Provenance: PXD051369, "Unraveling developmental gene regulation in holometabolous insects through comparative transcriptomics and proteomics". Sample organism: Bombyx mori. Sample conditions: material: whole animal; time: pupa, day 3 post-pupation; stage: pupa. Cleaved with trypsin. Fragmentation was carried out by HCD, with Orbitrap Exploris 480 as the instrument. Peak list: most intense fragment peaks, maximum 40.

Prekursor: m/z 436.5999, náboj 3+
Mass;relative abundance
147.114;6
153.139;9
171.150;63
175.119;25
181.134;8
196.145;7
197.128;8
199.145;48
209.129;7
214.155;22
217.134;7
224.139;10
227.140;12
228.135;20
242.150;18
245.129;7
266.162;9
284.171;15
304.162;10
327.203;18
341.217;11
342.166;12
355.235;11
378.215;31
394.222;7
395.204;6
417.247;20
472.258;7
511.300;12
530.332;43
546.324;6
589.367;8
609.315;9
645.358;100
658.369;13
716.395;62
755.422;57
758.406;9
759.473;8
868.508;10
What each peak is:
y1	147.11
a2	171.15
b2-H2O	181.13
b2	199.15
y2-H2O	266.16
y2	284.17
b3	327.20
int VQL	341.22
int QLL	355.24
y6²⁺	378.22
y3-H2O	394.22
y3-NH3	395.20
int PFVQ	472.26
y4	511.30
int PFVQH	609.32
y5	658.37
y6	755.42
y7	868.51
Possible peptides:
#1 VVQLLPFVQHK	99%
Modifications: none; Molecular formula: C63H102N16O14; Precursor mass error: +1.3 ppm; Share of listed intensity explained: 44%; Backbone bonds with an ion: 8 of 10; Observed mass: 1306.778 Da